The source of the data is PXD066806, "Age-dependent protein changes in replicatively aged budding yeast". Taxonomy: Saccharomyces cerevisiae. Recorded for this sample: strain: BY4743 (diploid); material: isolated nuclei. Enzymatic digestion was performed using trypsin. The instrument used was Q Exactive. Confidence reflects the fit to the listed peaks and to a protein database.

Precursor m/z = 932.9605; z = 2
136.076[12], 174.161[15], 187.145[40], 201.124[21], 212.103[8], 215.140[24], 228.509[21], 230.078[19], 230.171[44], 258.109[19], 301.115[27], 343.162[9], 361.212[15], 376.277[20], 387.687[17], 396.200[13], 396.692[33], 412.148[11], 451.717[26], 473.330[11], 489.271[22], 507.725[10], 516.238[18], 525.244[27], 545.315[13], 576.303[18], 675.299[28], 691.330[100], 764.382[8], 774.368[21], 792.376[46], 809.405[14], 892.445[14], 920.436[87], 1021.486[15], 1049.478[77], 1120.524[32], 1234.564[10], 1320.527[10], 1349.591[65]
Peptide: (+229.16)-MQSDTQEANDIVTLA
Estimated confidence: 99%
Next best: none close
Modified residues: a TMT 6/10/11-plex tag on the N-terminus | Chemical formula: C74[13C]4H130N19[15N]O30S | Calculated mass: 1863.9087 Da | Mass error: -1.2 ppm | Matched intensity: 71% | Bonds covered: 10 of 14 | Cleavage: one end was not made by the enzyme
Fragment ions: b(4) = 691.330; b(6) = 920.436; b(7) = 1049.478; b(10) = 1349.591; b(5) = 792.376; intact tag = 230.171; internal-TL-CO = 187.145; b(8) = 1120.524; internal-AND = 301.115; internal-TL = 215.140; b(2) = 489.271; internal-VT = 201.124; b(5)-H2O = 774.368; internal-QE = 258.109; internal-ND = 230.078; b(3) = 576.303; b(1) = 361.212; a(7) = 1021.486; a(6) = 892.445; b(9) = 1234.564; internal-NDI = 343.162; a(5) = 764.382